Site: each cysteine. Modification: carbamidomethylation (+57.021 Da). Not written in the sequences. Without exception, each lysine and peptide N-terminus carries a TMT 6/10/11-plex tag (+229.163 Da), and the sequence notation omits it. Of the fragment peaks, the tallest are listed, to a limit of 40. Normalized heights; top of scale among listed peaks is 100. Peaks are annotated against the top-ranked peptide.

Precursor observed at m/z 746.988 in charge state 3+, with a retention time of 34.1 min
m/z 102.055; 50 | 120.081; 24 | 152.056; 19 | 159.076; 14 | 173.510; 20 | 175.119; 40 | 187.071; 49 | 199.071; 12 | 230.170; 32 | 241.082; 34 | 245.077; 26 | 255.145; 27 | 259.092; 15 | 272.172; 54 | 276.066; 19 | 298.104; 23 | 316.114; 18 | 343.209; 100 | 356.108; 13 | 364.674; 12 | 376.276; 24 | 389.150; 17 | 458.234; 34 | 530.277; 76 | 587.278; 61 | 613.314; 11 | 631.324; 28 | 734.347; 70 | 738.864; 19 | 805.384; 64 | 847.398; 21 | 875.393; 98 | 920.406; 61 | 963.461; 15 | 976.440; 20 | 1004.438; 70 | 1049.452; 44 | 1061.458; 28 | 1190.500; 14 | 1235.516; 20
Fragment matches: 175.119 is y1 +R; 272.172 is y2 +P; 343.209 is y3 +A; 458.234 is y4 +D; 587.278 is y5 +E; 734.347 is y6 +F; 805.384 is y7 +A; 920.406 is y8 +D; 1049.452 is y9 +E; 1235.516 is y11 +GE; 530.277 is b4; 631.324 is b5 +T; 875.393 is b7 +DE; 1004.438 is b8 +E; 1061.458 is b9 +G; 1190.500 is b10 +E; 255.145 is y2-NH3; 613.314 is b5-H2O; 847.398 is a7; 976.440 is a8; 159.076 is internal EG-CO; 187.071 is internal EG; 241.082 is internal EE-H2O; 245.077 is internal DE; 259.092 is internal EE; 298.104 is internal EEG-H2O; 316.114 is internal EEG; 102.055 is imm(E); 120.081 is imm(F); 230.170 is cleaved tag
Putative peptide: GAGDTDEEGEEDAFEDAPR
Probability: 0.99
Mods: only the fixed ones; Share of listed intensity explained: 88%; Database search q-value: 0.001; Taxon: Homo sapiens; Residues whose order the peaks leave open: G1-D4, D6-E7

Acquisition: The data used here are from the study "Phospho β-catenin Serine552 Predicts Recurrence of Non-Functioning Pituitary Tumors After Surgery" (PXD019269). Sample from Homo sapiens. Sample conditions: material: pituitary tumour tissue; clinical group: non-functioning pituitary tumour; extract: TiO2 phosphopeptide enrichment; tmt channels: non-invasive/non-recurrent (126), invasive (127, 129), recurrent (130); fraction: bRPLC fraction 6. The proteins underwent trypsin digestion. Tandem mass spectra were obtained on LTQ Orbitrap by means of HCD fragmentation.